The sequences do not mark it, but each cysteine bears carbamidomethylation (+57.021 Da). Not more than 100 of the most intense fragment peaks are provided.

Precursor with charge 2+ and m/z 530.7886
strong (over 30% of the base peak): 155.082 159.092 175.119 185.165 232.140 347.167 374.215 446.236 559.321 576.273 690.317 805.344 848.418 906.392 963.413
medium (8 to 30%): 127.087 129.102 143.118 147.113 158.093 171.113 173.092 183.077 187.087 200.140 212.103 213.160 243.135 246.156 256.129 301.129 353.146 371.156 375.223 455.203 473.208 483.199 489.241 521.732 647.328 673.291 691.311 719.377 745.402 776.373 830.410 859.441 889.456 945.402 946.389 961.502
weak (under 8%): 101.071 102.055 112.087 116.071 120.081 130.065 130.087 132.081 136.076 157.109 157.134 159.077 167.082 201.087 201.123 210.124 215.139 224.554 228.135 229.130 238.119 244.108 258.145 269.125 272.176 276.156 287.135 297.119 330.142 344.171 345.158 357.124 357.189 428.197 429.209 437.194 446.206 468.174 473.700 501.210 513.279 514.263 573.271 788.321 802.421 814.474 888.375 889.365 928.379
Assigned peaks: 147.113: y1 +K, 276.156: y2 +E, 375.223: y3 +V, 719.377: y7, 848.418: y8 +E, 961.502: y9 +L, 213.160: b2 +VL, 129.102: y1-H2O, 130.087: y1-NH3, 258.145: y2-H2O, 830.410: y8-H2O, 185.165: a2, 102.055: immonium E
Top hit: VLEGMGVVEK (prob. 90%)
Chemical formula: C46H81N11O15S
Calculated mass: 1059.5634 Da
Matched intensity: 14%
Order taken from the database: G4-V7

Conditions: Recorded for this sample: organism: Arabidopsis thaliana; strain: Col-0; material: purified chloroplasts from rosette leaves; time: about 9 weeks after sowing; medium: potting mix, short day (10 h light); extract: PreOmics iST lysis, S-trap tryptic digest. The digest was prepared with trypsin. Fragmentation was carried out by HCD, with Q Exactive HF as the instrument.